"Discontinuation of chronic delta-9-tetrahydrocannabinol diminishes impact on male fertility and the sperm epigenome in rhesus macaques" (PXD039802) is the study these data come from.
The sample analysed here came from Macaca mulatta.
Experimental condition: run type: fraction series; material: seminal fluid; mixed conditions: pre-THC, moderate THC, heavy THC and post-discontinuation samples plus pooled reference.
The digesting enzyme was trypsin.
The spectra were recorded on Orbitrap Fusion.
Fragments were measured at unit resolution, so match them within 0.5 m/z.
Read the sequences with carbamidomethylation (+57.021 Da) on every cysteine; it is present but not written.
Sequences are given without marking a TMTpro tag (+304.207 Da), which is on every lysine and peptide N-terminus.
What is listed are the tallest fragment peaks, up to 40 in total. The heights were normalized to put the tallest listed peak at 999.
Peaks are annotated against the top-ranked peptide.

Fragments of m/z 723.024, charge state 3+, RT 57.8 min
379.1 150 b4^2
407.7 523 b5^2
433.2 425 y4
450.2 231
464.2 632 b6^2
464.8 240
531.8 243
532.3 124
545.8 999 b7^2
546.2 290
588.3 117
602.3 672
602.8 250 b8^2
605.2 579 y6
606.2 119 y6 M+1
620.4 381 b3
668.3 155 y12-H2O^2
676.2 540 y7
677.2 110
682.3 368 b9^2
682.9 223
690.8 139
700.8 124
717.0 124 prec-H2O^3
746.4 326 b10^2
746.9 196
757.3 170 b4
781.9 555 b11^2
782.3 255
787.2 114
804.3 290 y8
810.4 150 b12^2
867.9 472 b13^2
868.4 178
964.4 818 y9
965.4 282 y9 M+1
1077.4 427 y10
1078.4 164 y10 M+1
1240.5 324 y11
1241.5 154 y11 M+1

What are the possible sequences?
LSDHGLYLCQAGDGSNR
Match confidence: very strong

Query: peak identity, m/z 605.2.
Peak at m/z 605.2, assigned y6: the last 6 residues (GDGSNR), charge 1+.

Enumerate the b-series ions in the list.
b3, b4, b5, b6, b7, b8, b9, b10, b11, b12 and b13.

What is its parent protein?
Polymeric immunoglobulin receptor (PIGR, F6WY82), residues 212 to 228.

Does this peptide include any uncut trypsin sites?
No site was missed.